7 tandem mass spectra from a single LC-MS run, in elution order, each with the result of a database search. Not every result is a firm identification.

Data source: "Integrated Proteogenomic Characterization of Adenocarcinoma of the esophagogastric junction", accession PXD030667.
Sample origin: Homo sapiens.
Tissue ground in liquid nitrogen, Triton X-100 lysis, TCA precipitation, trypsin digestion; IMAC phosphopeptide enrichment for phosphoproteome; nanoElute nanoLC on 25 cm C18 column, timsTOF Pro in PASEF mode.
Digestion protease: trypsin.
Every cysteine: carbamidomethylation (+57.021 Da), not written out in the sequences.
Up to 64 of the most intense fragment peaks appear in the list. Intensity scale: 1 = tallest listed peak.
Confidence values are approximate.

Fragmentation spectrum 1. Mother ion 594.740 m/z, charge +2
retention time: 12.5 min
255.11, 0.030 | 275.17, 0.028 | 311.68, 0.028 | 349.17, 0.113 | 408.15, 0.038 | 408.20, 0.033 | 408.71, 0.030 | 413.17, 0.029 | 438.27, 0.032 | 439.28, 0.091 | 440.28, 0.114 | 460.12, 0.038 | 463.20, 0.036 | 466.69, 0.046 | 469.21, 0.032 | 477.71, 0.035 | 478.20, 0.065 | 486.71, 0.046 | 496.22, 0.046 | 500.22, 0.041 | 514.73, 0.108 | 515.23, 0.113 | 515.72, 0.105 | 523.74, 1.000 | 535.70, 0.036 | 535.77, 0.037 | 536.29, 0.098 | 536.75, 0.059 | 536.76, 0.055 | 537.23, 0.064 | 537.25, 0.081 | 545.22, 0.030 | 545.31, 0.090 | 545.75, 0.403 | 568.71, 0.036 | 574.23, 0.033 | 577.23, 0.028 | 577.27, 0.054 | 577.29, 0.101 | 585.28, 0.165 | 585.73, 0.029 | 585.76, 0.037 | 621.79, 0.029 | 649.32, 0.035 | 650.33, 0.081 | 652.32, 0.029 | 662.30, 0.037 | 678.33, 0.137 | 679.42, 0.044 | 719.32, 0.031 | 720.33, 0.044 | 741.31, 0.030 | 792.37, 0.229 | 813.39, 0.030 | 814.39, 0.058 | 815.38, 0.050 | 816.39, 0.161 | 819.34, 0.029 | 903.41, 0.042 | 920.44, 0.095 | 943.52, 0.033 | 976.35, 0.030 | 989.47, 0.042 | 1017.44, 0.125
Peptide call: TS[Phospho]QNTLDSDK
Match confidence: 70%
Alternatives: T[Phospho]SQNTLDSDK 25%
The peaks do not settle the modification site.
Explained peaks (top candidate):
349.17: y_3
535.70: y_9-NH3²⁺
545.75: prec-H3PO4²⁺
577.29: y_5
585.73: prec-H2O²⁺
678.33: y_6
792.37: y_7
903.41: y_8-NH3
920.44: y_8
989.47: y_9-H3PO4

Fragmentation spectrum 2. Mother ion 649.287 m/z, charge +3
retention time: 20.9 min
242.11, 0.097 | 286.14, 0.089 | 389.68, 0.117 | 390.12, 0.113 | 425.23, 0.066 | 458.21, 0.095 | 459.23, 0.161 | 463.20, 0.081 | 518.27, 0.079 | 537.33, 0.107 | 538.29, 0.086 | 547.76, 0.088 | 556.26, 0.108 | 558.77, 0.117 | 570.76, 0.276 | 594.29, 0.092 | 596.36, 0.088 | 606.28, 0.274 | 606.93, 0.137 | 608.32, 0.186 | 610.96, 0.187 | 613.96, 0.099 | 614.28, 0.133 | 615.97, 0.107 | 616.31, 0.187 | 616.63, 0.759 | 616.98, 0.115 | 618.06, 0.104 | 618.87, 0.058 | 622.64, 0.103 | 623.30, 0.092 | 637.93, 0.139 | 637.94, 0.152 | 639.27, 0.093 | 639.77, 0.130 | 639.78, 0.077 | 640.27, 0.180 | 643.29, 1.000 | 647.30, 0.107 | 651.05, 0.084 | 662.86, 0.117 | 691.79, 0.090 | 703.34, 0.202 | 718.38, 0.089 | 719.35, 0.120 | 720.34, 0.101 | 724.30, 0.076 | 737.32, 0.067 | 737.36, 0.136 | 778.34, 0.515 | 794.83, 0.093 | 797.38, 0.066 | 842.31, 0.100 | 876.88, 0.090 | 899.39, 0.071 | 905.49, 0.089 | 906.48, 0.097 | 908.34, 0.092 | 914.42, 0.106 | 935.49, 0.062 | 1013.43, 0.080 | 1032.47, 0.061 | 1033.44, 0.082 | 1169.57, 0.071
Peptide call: EPVRADS[Phospho]PVHMEQQSR
Match confidence: 90%
Alternatives: none found
Formula: C76H125N26O30PS
Matched intensity: 41%
Order not shown by the fragments: P2-D6, P8-V9, Q13-R16
Explained peaks:
389.68: y_6²⁺
458.21: y_7²⁺
518.27: y_4
547.76: y_9-NH3²⁺
556.26: y_9²⁺
606.28: y_15³⁺
616.63: prec-H3PO4³⁺
639.77: y_10²⁺
640.27: y_10²⁺ 13C
643.29: prec-H2O³⁺
647.30: y_5
724.30: y_12-NH3²⁺
737.36: b_7-H3PO4
778.34: y_6
1013.43: b_9-H2O

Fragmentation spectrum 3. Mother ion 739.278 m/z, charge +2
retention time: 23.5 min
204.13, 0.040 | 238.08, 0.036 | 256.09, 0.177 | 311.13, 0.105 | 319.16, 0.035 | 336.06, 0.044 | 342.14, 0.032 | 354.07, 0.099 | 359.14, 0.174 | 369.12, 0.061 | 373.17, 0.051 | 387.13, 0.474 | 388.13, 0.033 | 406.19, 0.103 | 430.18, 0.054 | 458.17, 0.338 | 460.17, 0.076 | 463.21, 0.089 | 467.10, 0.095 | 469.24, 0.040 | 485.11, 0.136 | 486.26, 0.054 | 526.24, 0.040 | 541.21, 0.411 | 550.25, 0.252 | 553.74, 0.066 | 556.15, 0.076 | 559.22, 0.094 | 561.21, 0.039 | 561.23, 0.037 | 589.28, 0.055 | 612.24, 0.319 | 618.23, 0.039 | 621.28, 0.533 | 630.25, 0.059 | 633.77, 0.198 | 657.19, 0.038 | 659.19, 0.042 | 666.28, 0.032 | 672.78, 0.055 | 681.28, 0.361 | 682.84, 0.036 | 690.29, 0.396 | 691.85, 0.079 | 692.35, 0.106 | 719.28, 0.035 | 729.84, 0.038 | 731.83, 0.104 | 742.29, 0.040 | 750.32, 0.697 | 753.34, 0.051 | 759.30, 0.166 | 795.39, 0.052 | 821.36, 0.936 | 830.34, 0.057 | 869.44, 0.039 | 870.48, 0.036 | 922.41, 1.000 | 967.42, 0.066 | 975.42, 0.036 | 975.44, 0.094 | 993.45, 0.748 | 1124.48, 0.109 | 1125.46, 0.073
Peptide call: [Acetyl]-S[Phospho]GSMATAEASGSDGK
Match confidence: 80%
Alternatives: [Acetyl]-SGS[Phospho]MATAEASGSDGK 15%
The peaks do not settle the modification site.
Explained peaks (top candidate):
204.13: y_2
256.09: b_3-H3PO4
319.16: y_3
336.06: b_3-H2O
354.07: b_3
373.17: internal-ATAE
387.13: b_4-H3PO4
406.19: y_4
458.17: b_5-H3PO4
463.21: y_5
467.10: b_4-H2O
485.11: b_4
550.25: y_6
553.74: y_12-H2O²⁺
556.15: b_5
559.22: b_6-H3PO4
621.28: y_7
630.25: b_7-H3PO4
657.19: b_6
690.29: prec-H3PO4²⁺
750.32: y_8
759.30: b_8-H3PO4
821.36: y_9
830.34: b_9-H3PO4
922.41: y_10
975.44: y_11-H2O
993.45: y_11
1124.48: y_12

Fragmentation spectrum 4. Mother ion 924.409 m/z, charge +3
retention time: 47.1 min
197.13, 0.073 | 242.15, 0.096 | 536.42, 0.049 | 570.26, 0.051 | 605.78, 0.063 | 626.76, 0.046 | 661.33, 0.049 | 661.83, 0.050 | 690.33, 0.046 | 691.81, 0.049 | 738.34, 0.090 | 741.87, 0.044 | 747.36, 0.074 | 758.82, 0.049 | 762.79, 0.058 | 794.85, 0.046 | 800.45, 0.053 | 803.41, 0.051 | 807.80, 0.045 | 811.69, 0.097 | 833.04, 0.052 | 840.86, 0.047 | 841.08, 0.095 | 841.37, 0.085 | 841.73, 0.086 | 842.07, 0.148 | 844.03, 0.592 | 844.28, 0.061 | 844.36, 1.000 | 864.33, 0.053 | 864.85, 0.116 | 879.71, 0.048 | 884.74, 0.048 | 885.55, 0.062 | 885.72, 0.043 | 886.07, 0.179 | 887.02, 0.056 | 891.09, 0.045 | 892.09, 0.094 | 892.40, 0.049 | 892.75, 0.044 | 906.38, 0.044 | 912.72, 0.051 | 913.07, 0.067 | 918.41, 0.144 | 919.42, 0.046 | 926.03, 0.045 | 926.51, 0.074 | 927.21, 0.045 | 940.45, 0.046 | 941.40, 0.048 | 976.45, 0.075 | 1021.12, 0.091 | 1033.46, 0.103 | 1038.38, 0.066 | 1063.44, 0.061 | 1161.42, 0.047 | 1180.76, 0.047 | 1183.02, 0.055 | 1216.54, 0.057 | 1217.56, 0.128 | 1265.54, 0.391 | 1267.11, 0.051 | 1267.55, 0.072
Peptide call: QIPS[Phospho]AEDLETDGGGPGQVVDDGLEHR
Match confidence: 85%
Alternatives: none found
Formula: C111H176N33O48P
Matched intensity: 47%
Order not shown by the fragments: Q1-I2, P3-E6, D7-L8, T10-G14, P15-V18, D20-R26
Explained peaks:
242.15: b_2
661.33: y_12²⁺
661.83: y_12²⁺ 13C
738.34: y_15-NH3²⁺
841.37: y_7
844.03: y_24³⁺
844.36: y_24³⁺ 13C
918.41: prec-H2O³⁺
919.42: y_18²⁺
940.45: y_8
1033.46: y_20²⁺
1063.44: b_9
1216.54: y_24-H3PO4²⁺
1265.54: y_24²⁺

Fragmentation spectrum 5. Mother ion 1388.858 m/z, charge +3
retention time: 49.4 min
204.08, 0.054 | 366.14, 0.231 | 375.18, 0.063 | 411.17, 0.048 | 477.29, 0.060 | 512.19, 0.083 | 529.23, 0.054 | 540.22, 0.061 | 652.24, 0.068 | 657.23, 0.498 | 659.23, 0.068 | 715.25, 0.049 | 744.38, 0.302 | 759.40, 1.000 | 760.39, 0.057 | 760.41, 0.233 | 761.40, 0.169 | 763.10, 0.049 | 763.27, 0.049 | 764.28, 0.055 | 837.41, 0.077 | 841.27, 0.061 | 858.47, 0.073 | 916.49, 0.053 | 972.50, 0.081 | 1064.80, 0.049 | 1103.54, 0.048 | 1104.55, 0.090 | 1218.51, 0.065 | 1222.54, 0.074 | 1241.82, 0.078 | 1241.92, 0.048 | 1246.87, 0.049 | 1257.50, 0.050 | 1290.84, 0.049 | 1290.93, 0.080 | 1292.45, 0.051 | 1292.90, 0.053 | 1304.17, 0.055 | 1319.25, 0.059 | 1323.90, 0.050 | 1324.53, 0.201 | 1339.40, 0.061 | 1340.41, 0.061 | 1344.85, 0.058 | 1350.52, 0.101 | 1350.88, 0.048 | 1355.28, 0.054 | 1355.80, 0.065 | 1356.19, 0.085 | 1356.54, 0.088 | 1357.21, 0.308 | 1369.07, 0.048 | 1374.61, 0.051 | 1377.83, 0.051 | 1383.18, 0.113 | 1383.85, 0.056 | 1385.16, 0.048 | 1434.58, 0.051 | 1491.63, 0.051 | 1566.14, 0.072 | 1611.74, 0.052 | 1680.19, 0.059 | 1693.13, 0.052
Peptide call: EETEYEYS[Phospho]GSEEEDDS[Phospho]HGEEGEPSSIMNVPGESTLR
Match confidence: 15%
Alternatives: EETEYEYS[Phospho]GS[Phospho]EEEDDSHGEEGEPSSIMNVPGESTLR 10%; EETEYEYSGS[Phospho]EEEDDS[Phospho]HGEEGEPSSIMNVPGESTLR 10%
The peaks do not settle the modification site.
Explained peaks (top candidate):
652.24: b_5
744.38: y_14²⁺
759.40: y_7
763.27: b_6-H2O
837.41: y_16²⁺
858.47: y_8
972.50: y_9
1103.54: y_10
1339.40: b_22²⁺
1356.19: prec-H3PO4³⁺
1383.18: prec-NH3³⁺

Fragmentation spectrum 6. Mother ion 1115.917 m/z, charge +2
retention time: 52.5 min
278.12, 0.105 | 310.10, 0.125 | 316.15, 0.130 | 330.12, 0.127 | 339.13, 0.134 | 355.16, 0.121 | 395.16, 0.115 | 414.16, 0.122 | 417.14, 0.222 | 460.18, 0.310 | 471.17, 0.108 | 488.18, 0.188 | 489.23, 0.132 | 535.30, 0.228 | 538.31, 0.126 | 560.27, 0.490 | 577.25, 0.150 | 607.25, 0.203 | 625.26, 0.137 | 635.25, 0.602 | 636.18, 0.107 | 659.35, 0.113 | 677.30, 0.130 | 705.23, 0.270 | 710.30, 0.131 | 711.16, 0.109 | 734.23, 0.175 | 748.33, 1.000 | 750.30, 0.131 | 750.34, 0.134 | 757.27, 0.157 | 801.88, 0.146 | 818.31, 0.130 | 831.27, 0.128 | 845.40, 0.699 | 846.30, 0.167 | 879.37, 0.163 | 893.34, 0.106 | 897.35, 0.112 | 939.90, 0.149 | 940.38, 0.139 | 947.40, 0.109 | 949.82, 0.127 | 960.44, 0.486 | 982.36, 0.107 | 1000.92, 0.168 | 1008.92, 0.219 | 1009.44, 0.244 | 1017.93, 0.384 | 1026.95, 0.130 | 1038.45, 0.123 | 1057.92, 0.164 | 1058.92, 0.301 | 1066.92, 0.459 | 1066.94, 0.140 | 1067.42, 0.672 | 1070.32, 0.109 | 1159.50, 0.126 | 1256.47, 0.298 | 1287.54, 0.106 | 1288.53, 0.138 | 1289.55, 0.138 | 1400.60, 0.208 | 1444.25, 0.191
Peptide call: ASMS[Phospho]EFLES[Phospho]EDGEVEQQR
Match confidence: 55%
Alternatives: AS[Phospho]MSEFLES[Phospho]EDGEVEQQR 35%
The peaks do not settle the modification site.
Explained peaks (top candidate):
488.18: b_5-H3PO4
560.27: y_4
635.25: b_6-H3PO4
659.35: y_5
748.33: b_7-H3PO4
845.40: y_7
846.30: b_7
960.44: y_8
1066.92: prec-H3PO4²⁺
1067.42: prec-H3PO4²⁺ 13C
1256.47: y_10
1287.54: y_11-H3PO4
1400.60: y_12-H3PO4

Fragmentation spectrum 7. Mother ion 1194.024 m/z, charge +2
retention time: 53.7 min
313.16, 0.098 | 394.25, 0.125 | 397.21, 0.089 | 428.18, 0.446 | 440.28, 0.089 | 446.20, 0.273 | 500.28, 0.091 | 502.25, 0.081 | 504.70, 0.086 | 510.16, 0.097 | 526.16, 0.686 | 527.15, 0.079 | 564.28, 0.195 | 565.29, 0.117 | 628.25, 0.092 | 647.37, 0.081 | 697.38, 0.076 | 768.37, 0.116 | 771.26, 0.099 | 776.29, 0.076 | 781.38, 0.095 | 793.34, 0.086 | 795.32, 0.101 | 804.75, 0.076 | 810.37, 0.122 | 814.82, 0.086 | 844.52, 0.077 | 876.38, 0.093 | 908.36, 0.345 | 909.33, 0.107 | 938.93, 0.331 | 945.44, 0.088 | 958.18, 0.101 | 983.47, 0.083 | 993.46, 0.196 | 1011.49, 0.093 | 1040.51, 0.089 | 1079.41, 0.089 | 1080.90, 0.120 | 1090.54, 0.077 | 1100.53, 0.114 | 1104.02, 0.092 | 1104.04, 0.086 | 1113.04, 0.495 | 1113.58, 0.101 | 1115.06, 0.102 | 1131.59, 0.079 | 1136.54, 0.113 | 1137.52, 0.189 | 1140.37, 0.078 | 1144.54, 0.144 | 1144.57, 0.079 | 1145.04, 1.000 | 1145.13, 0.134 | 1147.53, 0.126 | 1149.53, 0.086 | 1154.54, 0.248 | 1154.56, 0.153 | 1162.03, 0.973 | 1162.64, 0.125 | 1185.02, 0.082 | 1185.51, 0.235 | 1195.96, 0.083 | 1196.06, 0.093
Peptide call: RS[Phospho]SDPLGDTASNLGSAVDELM[Oxidation]R
Match confidence: 50%
Alternatives: RSS[Phospho]DPLGDTASNLGSAVDELM[Oxidation]R 40%
The peaks do not settle the modification site.
Explained peaks (top candidate):
313.16: b_3-H3PO4
428.18: b_4-H3PO4
500.28: y_4-CH4SO
526.16: b_4
564.28: y_4
776.29: b_7-NH3
793.34: b_7
810.37: b_8-H3PO4
908.36: b_8
993.46: y_9
1145.04: prec-H3PO4²⁺
1162.03: prec-CH4SO²⁺
1185.02: prec-H2O²⁺
1185.51: prec-NH3²⁺